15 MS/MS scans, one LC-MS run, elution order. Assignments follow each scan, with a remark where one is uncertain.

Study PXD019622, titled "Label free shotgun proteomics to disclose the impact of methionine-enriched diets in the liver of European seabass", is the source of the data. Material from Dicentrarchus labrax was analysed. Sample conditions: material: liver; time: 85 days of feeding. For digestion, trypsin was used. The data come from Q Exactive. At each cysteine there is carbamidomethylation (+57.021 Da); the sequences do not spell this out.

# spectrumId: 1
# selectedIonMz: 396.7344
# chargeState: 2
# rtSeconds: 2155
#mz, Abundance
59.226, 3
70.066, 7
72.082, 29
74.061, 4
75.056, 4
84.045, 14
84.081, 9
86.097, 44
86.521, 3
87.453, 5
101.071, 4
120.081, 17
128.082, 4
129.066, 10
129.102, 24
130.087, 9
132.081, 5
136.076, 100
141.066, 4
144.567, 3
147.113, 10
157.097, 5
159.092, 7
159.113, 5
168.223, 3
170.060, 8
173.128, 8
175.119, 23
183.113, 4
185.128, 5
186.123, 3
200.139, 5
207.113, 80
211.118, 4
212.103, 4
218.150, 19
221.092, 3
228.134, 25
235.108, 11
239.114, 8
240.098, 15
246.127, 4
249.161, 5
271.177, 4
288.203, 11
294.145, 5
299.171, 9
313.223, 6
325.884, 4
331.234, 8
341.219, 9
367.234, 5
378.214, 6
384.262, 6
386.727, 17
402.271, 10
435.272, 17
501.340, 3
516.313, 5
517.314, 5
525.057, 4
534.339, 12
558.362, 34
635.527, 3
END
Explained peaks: 147.113 = y1; 218.150 = y2; 331.234 = y3; 402.271 = y4; 501.340 = y5; 558.362 = y6; 235.108 = b2; 129.102 = y1-H2O; 130.087 = y1-NH3; 200.139 = y2-H2O; 313.223 = y3-H2O; 384.262 = y4-H2O; 207.113 = a2; 157.097 = internal GV; 185.128 = internal AL; 221.092 = internal YG; 228.134 = internal GVA; 341.219 = internal GVAL; 72.082 = imm. V; 84.081 = imm. K-NH3; 86.097 = imm. L/I; 136.076 = imm. Y
Assignment: AYGVALAK
Chance of being right: 0.99
Alternatives: none

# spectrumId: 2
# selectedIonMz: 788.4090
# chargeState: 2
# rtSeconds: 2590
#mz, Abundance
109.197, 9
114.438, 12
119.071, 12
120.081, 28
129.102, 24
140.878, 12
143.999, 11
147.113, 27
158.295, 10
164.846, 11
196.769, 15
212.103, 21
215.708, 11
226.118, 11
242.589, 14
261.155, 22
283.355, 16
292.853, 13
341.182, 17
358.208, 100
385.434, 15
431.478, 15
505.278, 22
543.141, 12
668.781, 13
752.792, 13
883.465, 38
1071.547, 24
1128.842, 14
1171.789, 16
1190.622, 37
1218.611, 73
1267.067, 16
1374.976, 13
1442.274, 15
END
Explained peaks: 147.113 = y1; 261.155 = y2; 358.208 = y3; 505.278 = y4; 883.465 = b7; 1071.547 = b9; 1218.611 = b10; 129.102 = y1-H2O; 341.182 = y3-NH3; 1190.622 = a10; 212.103 = internal PN; 120.081 = imm. F
Assignment: RLQQEIDSTFPNK
Chance of being right: 0.90
Alternatives: none

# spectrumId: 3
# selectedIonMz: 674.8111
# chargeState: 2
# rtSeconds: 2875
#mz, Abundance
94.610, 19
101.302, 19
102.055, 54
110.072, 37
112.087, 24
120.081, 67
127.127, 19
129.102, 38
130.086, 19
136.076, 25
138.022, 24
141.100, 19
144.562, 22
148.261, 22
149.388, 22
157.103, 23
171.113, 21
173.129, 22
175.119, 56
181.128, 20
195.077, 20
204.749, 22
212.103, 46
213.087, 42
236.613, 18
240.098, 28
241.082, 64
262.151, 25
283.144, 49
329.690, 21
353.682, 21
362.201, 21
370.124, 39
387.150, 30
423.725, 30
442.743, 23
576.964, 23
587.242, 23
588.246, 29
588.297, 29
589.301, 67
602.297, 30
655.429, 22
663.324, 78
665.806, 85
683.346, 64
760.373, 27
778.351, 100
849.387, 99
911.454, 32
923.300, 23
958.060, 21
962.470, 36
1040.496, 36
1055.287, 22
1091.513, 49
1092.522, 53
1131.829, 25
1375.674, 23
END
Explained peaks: 175.119 = y1; 262.151 = y2; 663.324 = y5; 778.351 = y6; 849.387 = y7; 962.470 = y8; 1091.513 = y9; 387.150 = b3; 240.098 = b2-H2O; 241.082 = b2-NH3; 370.124 = b3-NH3; 665.806 = precursor-H2O 2+; 102.055 = imm. E; 112.087 = imm. R-NH3; 1092.522 = y9 13C
Assignment: QEELADCLQSR
Chance of being right: 0.99
Alternatives: none

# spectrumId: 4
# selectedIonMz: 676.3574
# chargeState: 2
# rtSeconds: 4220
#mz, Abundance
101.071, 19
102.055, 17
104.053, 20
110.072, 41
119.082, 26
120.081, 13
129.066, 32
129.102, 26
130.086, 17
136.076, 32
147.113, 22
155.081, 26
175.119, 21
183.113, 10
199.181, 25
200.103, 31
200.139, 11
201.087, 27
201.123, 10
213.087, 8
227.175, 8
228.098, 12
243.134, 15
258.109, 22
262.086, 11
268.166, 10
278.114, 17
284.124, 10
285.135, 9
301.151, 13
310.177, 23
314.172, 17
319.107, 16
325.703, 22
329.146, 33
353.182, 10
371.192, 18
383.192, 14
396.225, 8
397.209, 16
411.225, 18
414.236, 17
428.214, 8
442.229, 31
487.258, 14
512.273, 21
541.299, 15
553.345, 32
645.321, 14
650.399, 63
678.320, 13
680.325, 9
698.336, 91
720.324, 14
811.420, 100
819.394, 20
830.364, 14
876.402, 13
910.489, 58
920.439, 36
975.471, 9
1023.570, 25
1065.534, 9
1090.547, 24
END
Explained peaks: 147.113 = y1; 310.177 = y2; 411.225 = y3; 512.273 = y4; 698.336 = y6; 811.420 = y7; 910.489 = y8; 1023.570 = y9; 129.066 = b2; 200.103 = b3; 329.146 = b4; 442.229 = b5; 541.299 = b6; 129.102 = y1-H2O; 130.086 = y1-NH3; 680.325 = y6-H2O; 397.209 = y7-H2O 2+; 101.071 = a2; 301.151 = a4; 414.236 = a5; 201.087 = internal AE; 243.134 = internal EL; 258.109 = internal GAE; 314.172 = internal AEL; 371.192 = internal GAEL; 102.055 = imm. E; 136.076 = imm. Y
Assignment: AGAELVLGETTYK
Chance of being right: 0.99
Alternatives: none

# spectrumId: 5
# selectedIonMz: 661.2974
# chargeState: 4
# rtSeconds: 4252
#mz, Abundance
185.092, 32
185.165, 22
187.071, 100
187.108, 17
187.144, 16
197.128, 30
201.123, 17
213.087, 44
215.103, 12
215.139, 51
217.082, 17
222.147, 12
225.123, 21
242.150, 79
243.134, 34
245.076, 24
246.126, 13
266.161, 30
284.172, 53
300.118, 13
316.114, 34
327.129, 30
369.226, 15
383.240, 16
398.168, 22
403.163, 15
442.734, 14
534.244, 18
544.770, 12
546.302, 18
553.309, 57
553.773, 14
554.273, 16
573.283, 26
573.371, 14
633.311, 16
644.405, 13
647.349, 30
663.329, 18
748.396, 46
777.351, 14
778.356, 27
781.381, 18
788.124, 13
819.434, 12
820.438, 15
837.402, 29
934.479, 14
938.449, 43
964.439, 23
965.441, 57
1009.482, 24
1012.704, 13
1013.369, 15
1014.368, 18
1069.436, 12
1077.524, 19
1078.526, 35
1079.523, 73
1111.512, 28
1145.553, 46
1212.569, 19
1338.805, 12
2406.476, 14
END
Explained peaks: 284.172 = y2; 383.240 = y3; 546.302 = y4; 647.349 = y5; 748.396 = y6; 819.434 = y7; 1145.553 = y10; 573.283 = y10 2+; 187.071 = b2; 316.114 = b3; 1013.369 = b8; 266.161 = y2-H2O; 327.129 = internal PDN; 398.168 = internal PDNA; 403.163 = internal CIE; 1014.368 = b8 13C
Assignment: ADEMYDKCIELEPDNATTYVHK
Chance of being right: 0.90
Alternatives: none

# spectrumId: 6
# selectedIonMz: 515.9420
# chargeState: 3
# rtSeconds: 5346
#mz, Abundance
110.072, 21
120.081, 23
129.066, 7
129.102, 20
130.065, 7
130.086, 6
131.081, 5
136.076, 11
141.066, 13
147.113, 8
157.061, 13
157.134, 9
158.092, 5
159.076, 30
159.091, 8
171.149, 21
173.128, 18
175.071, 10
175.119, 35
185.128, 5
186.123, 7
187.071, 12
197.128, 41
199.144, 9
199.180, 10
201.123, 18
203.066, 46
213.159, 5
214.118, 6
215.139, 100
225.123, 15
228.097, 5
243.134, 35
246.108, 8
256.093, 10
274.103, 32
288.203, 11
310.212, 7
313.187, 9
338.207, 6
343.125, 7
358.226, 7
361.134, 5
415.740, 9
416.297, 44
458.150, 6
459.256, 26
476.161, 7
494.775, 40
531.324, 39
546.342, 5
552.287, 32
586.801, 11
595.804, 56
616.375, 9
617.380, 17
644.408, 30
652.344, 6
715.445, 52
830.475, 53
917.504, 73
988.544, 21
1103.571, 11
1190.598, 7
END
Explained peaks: none
Assignment: no reliable match

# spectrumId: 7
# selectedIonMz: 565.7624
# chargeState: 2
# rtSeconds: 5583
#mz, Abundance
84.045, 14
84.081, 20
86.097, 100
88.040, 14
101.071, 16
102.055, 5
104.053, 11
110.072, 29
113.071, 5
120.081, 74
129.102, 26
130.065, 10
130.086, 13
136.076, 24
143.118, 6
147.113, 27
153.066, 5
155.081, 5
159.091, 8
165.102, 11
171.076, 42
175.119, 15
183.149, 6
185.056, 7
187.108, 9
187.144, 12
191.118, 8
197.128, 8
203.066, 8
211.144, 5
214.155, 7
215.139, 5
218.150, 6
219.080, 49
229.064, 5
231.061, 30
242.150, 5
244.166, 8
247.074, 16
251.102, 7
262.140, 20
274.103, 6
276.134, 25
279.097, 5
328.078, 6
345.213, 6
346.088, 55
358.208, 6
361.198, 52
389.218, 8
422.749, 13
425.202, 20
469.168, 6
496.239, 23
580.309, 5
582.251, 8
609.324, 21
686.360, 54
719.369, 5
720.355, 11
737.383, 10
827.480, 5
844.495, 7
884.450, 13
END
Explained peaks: 147.113 = y1; 262.140 = y2; 425.202 = y3; 496.239 = y4; 609.324 = y5; 737.383 = y6; 884.450 = y7; 247.074 = b2; 129.102 = y1-H2O; 130.086 = y1-NH3; 719.369 = y6-H2O; 720.355 = y6-NH3; 229.064 = b2-H2O; 88.040 = a1; 219.080 = a2; 214.155 = internal QI-CO; 242.150 = internal QI; 251.102 = internal YD-CO; 276.134 = internal FQ; 279.097 = internal YD; 389.218 = internal FQI; 84.045 = imm. Q-NH3; 84.081 = imm. K-NH3; 86.097 = imm. L/I; 101.071 = imm. Q; 104.053 = imm. M; 120.081 = imm. F; 136.076 = imm. Y
Assignment: DMFQIAYDK
Chance of being right: 0.99
Alternatives: none

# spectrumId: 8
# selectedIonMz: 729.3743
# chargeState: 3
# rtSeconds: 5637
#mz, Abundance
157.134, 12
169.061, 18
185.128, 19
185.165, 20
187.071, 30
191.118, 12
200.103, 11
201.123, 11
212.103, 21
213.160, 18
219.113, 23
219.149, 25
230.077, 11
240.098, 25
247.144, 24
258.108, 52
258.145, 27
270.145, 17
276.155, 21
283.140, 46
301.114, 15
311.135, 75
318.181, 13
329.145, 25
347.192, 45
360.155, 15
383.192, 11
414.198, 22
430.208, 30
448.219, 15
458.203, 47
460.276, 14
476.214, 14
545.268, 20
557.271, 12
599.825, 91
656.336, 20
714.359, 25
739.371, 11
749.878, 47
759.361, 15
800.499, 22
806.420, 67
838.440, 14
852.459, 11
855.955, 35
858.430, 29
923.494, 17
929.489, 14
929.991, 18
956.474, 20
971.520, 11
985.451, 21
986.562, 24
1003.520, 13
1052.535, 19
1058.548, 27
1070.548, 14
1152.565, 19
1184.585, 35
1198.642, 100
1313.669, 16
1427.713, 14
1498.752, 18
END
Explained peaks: 276.155 = y2; 347.192 = y3; 460.276 = y4; 800.499 = y7; 986.562 = y9; 1198.642 = y11; 599.825 = y11 2+; 1313.669 = y12; 1427.713 = y13; 714.359 = y13 2+; 1498.752 = y14; 749.878 = y14 2+; 806.420 = y15 2+; 855.955 = y16 2+; 929.489 = y17 2+; 187.071 = b2; 258.108 = b3; 329.145 = b4; 476.214 = b5; 258.145 = y2-H2O; 169.061 = b2-H2O; 240.098 = b3-H2O; 311.135 = b4-H2O; 458.203 = b5-H2O; 557.271 = b6-H2O; 448.219 = a5; 157.134 = internal LA-CO; 185.128 = internal LA; 185.165 = internal VL-CO; 191.118 = internal AF-CO; 200.103 = internal GAA; 213.160 = internal VL; 219.113 = internal AF; 219.149 = internal FV-CO; 230.077 = internal ND; 247.144 = internal FV; 301.114 = internal AND; 318.181 = internal AFV; 414.198 = internal LAND; 929.991 = y17 2+ 13C
Assignment: EGAAFVLANDPDADRLAIAEK
Chance of being right: 0.99
Alternatives: none

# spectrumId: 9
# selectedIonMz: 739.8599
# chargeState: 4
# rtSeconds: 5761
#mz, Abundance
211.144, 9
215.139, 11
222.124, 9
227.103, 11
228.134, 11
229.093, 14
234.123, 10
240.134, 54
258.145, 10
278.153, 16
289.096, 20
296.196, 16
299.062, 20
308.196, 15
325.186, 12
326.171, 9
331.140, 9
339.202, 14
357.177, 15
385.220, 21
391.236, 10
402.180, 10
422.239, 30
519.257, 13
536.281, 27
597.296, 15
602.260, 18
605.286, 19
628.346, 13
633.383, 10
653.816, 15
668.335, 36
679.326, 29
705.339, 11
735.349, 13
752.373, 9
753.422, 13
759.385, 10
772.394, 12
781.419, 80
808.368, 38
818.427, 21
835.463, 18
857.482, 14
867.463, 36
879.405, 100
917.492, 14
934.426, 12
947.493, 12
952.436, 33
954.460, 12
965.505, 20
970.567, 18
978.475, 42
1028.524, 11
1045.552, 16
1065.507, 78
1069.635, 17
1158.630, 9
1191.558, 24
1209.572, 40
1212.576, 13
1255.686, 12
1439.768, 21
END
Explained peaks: 278.153 = y2; 391.236 = y3; 679.326 = y5; 808.368 = y6; 879.405 = y7; 978.475 = y8; 1065.507 = y9; 1212.576 = y10; 258.145 = b2; 1209.572 = b11; 605.286 = b11 2+; 653.816 = b12 2+; 240.134 = b2-H2O; 1191.558 = b11-H2O; 308.196 = internal LPP; 325.186 = internal PLN; 326.171 = internal PEV; 402.180 = internal CQL; 422.239 = internal PPLN; 536.281 = internal PPLNN
Assignment: EKPEVSSDHSLPPLNNFSVAECQLMK
Chance of being right: 0.90
Alternatives: none

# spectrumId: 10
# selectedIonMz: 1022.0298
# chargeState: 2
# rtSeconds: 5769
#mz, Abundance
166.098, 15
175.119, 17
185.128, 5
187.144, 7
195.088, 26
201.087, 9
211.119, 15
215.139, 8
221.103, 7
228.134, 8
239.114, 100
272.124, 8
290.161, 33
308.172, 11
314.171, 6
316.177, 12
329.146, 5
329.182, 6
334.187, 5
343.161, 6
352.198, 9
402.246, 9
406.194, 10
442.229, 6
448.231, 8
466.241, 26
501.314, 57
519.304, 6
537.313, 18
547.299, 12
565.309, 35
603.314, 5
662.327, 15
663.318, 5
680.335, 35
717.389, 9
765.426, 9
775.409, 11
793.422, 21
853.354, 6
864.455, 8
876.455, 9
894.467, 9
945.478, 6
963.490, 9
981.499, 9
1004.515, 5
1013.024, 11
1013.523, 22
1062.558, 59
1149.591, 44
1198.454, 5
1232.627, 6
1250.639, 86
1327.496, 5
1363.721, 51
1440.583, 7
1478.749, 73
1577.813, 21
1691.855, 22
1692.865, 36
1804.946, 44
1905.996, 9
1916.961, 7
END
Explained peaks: 175.119 = y1; 402.246 = y3; 501.314 = y4; 717.389 = y6; 864.455 = y7; 1062.558 = y9; 1149.591 = y10; 1250.639 = y11; 1363.721 = y12; 1478.749 = y13; 1577.813 = y14; 1691.855 = y15; 1804.946 = y16; 1905.996 = y17; 239.114 = b2; 352.198 = b3; 466.241 = b4; 565.309 = b5; 680.335 = b6; 793.422 = b7; 894.467 = b8; 981.499 = b9; 1232.627 = y11-H2O; 221.103 = b2-H2O; 334.187 = b3-H2O; 448.231 = b4-H2O; 547.299 = b5-H2O; 662.327 = b6-H2O; 775.409 = b7-H2O; 876.455 = b8-H2O; 963.490 = b9-H2O; 211.119 = a2; 537.313 = a5; 765.426 = a7; 1013.024 = precursor-H2O 2+; 1013.523 = precursor-NH3 2+; 187.144 = internal TL-CO; 215.139 = internal TL; 228.134 = internal LN; 329.146 = internal NVD; 329.182 = internal TLN; 442.229 = internal LNVD; 1692.865 = y15 13C
Assignment: HTLNVDITSPTFTDVNLR
Chance of being right: 0.99
Alternatives: none

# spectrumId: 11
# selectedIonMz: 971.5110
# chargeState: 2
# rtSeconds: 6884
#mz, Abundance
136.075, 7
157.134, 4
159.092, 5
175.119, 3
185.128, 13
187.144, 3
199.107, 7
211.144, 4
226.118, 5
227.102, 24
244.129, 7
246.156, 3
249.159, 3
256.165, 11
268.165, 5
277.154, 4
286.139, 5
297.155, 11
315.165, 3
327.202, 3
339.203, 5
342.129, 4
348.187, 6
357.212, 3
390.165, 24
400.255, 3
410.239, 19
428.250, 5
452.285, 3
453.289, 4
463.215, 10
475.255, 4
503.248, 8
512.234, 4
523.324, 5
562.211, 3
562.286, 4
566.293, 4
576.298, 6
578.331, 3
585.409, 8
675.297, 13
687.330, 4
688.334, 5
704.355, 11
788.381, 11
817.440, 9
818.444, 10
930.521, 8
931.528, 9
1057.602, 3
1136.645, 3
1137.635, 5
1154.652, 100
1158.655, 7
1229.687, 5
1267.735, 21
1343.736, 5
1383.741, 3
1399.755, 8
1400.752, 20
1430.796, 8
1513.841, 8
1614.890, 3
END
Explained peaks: 175.119 = y1; 246.156 = y2; 585.409 = y5; 1057.602 = y9; 1154.652 = y10; 1267.735 = y11; 1430.796 = y12; 286.139 = b3; 512.234 = b5; 675.297 = b6; 788.381 = b7; 1136.645 = y10-H2O; 1137.635 = y10-NH3; 342.129 = internal DPE; 390.165 = internal PEY; 475.255 = internal YLPT; 503.248 = internal PEYL; 136.075 = imm. Y
Assignment: LGDPEYLPTQQDILLAR
Chance of being right: 0.90
Alternatives: none
Probably mixed in: IAAATIGNANILLQIDNSK/2 at m/z 970.54, with 185.128 = b2; 256.165 = b3; 327.202 = b4; 348.187 = y3; 428.250 = b5; 463.215 = y4; 576.298 = y5; 704.355 = y6; 817.440 = y7; 930.521 = y8; 1399.755 = y13

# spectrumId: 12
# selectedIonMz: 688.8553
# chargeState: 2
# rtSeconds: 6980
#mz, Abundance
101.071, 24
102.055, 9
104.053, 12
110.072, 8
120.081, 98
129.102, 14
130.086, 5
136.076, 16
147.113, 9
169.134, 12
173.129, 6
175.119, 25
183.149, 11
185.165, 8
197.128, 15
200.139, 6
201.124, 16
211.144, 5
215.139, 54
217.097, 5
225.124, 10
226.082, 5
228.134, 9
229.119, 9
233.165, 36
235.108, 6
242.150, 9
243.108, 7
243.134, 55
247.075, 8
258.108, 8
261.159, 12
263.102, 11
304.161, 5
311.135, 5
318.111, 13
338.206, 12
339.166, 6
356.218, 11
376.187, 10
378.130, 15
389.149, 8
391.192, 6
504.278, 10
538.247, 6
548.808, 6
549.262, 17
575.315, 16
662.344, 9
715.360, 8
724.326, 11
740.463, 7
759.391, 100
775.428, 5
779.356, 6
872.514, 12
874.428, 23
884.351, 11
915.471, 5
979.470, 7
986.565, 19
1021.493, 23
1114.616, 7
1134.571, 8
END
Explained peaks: 175.119 = y1; 304.161 = y2; 549.262 = y5; 662.344 = y6; 874.428 = y8; 1021.493 = y9; 1134.571 = y10; 243.134 = b2; 356.218 = b3; 715.360 = b6; 225.124 = b2-H2O; 338.206 = b3-H2O; 102.055 = a1; 215.139 = a2; 183.149 = internal PL-CO; 211.144 = internal PL; 235.108 = internal FD-CO; 263.102 = internal FD; 376.187 = internal LFD; 120.081 = imm. F
Assignment: ELLFDPLGSTER
Chance of being right: 0.99
Alternatives: none
Probably mixed in: FLQNLALALSER/2 at m/z 687.89, with 261.159 = b2; 391.192 = y3; 504.278 = y4; 575.315 = y5; 872.514 = y8; 986.565 = y9; 1114.616 = y10

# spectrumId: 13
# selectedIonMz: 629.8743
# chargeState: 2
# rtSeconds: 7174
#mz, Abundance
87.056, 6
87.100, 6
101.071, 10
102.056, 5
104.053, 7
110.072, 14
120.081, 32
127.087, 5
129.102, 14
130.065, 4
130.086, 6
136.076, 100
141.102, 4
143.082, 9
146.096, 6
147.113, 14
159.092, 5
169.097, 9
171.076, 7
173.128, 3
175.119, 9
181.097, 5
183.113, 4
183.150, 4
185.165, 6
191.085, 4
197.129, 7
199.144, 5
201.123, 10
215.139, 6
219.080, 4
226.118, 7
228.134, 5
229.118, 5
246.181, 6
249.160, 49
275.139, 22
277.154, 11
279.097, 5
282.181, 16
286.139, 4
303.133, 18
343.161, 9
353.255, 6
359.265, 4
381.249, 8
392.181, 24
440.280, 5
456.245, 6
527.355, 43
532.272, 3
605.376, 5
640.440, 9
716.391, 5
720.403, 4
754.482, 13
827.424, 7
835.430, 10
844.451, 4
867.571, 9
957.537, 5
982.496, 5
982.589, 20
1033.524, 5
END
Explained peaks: 147.113 = y1; 246.181 = y2; 359.265 = y3; 527.355 = y5; 640.440 = y6; 754.482 = y7; 867.571 = y8; 982.589 = y9; 277.154 = b2; 392.181 = b3; 129.102 = y1-H2O; 130.086 = y1-NH3; 249.160 = a2; 141.102 = internal PA-CO; 169.097 = internal PA; 201.123 = internal DL-CO; 228.134 = internal LN; 229.118 = internal DL; 279.097 = internal YD; 282.181 = internal LPA; 343.161 = internal DLN; 381.249 = internal PALV; 456.245 = internal DLNL; 87.056 = imm. N; 136.076 = imm. Y
Assignment: LYDLNLPALVK
Chance of being right: 0.99
Alternatives: none

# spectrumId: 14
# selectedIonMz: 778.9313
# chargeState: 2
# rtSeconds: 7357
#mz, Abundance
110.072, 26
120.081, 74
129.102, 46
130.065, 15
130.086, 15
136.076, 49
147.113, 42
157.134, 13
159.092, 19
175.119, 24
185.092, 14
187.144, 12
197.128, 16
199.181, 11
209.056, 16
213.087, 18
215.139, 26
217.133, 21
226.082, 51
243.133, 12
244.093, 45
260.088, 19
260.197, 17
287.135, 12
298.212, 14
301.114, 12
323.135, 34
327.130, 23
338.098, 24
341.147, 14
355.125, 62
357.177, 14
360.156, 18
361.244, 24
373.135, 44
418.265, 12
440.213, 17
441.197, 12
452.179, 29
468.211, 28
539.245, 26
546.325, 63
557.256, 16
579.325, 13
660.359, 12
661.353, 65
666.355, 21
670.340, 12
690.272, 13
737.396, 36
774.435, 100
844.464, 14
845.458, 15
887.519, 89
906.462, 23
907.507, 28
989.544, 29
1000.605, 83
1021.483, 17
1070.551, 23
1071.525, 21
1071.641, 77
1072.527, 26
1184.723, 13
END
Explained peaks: 147.113 = y1; 260.197 = y2; 361.244 = y3; 546.325 = y5; 661.353 = y6; 774.435 = y7; 887.519 = y8; 1000.605 = y9; 1071.641 = y10; 1184.723 = y11; 244.093 = b2; 373.135 = b3; 557.256 = b5; 670.340 = b6; 129.102 = y1-H2O; 130.086 = y1-NH3; 226.082 = b2-H2O; 355.125 = b3-H2O; 468.211 = b4-H2O; 539.245 = b5-H2O; 187.144 = internal TL-CO; 197.128 = internal TL-H2O; 215.139 = internal TL; 243.133 = internal EL; 287.135 = internal GQT; 298.212 = internal LAL; 301.114 = internal DGQ; 357.177 = internal NEL
Assignment: ENELALIIDGQTLK
Chance of being right: 0.99
Alternatives: none

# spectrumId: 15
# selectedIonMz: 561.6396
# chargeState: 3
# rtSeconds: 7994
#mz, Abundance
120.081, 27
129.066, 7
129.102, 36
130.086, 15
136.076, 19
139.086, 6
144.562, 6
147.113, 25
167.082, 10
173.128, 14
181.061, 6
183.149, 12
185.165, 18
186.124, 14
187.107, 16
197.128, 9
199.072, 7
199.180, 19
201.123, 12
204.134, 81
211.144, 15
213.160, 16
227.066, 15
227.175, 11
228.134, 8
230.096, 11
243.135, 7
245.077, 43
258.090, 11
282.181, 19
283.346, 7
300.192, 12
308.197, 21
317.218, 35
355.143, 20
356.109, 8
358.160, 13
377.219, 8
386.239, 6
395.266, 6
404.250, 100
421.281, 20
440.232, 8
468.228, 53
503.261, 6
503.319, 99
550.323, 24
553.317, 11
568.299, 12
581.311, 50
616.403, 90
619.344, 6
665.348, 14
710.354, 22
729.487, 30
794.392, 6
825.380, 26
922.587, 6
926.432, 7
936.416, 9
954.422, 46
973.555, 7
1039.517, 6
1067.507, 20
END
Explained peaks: 147.113 = y1; 204.134 = y2; 317.218 = y3; 404.250 = y4; 503.319 = y5; 616.403 = y6; 729.487 = y7; 973.555 = y9; 258.090 = b2; 355.143 = b3; 468.228 = b4; 581.311 = b5; 710.354 = b6; 825.380 = b7; 954.422 = b8; 1067.507 = b9; 129.102 = y1-H2O; 130.086 = y1-NH3; 186.124 = y2-H2O; 187.107 = y2-NH3; 300.192 = y3-NH3; 386.239 = y4-H2O; 936.416 = b8-H2O; 230.096 = a2; 440.232 = a4; 553.317 = a5; 926.432 = a8; 1039.517 = a9; 173.128 = internal SI-CO; 183.149 = internal PL-CO; 185.165 = internal LV-CO; 199.180 = internal LL-CO; 201.123 = internal SI; 211.144 = internal PL; 213.160 = internal LV; 227.066 = internal ED-H2O; 227.175 = internal LL; 243.135 = internal LE; 245.077 = internal ED; 308.197 = internal PPL; 358.160 = internal LED; 421.281 = internal PPLL; 550.323 = internal PPLLE; 568.299 = internal PLLED; 665.348 = internal PPLLED
Assignment: CPPLLEDELLVSIGK
Chance of being right: 0.95
Alternatives: none